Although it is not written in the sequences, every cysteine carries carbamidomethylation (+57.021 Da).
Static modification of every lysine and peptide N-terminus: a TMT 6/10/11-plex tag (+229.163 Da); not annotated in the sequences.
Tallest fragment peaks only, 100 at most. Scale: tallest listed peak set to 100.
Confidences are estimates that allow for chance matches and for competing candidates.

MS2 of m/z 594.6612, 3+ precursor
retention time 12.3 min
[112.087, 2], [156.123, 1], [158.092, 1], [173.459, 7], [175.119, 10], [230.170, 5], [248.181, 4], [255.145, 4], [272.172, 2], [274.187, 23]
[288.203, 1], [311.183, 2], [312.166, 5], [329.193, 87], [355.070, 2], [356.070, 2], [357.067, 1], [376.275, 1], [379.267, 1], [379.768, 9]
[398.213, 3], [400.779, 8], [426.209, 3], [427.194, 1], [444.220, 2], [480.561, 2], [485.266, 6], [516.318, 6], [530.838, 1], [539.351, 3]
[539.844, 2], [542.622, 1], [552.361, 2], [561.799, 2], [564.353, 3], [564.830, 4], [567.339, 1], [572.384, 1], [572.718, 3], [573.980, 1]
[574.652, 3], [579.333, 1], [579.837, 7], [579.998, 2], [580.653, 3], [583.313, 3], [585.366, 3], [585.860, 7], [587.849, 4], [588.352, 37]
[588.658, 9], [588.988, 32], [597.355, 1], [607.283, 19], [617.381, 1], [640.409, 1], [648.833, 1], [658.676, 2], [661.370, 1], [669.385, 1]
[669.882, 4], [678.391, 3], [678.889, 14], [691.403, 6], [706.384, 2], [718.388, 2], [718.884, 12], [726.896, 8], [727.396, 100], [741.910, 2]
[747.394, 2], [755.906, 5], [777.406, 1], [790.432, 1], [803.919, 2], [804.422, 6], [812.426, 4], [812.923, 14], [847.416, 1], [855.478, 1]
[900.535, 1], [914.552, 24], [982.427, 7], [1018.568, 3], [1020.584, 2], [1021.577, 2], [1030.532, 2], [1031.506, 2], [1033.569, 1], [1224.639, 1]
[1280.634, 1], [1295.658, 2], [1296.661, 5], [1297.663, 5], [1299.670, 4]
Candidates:
- KGRPYDYN[Deamidated]GPR | 99%
Mods: deamidation on N8 | Formula: C74[13C]8H126N20[15N]2O22 | Mass error: -0.5 ppm | Matched intensity: 60% | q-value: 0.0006 | Protein match: Protein disulfide-isomerase A4 (PDIA4, P13667) | Protein positions: 260-270
Interpreted peaks: y1 = 175.12 | y2 = 272.17 | y3 = 329.19 | y4 = 444.22 | y5 = 607.28 | y8 = 982.43 | b3++ = 400.78 | b5++ = 530.84 | b6++ = 588.35 | b7++ = 669.88 | b8++ = 727.40 | b9++ = 755.91 | y1-NH3 = 158.09 | y2-NH3 = 255.15 | y3-H2O = 311.18 | y3-NH3 = 312.17 | y4-H2O = 426.21 | y4-NH3 = 427.19 | b6-NH3++ = 579.84 | b7-NH3++ = 661.37 | b8-H2O++ = 718.39 | b8-NH3++ = 718.88 | b9-NH3++ = 747.39 | precursor-H2O+++ = 588.66 | precursor-NH3+++ = 588.99 | imm(R-NH3) = 112.09 | intact tag = 230.17

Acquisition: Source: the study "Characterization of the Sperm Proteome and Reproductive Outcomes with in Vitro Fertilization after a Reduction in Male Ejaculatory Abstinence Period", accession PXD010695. The sample originates from Homo sapiens. Proteolysis: trypsin. The spectra come from Orbitrap Fusion, and fragmentation was by HCD.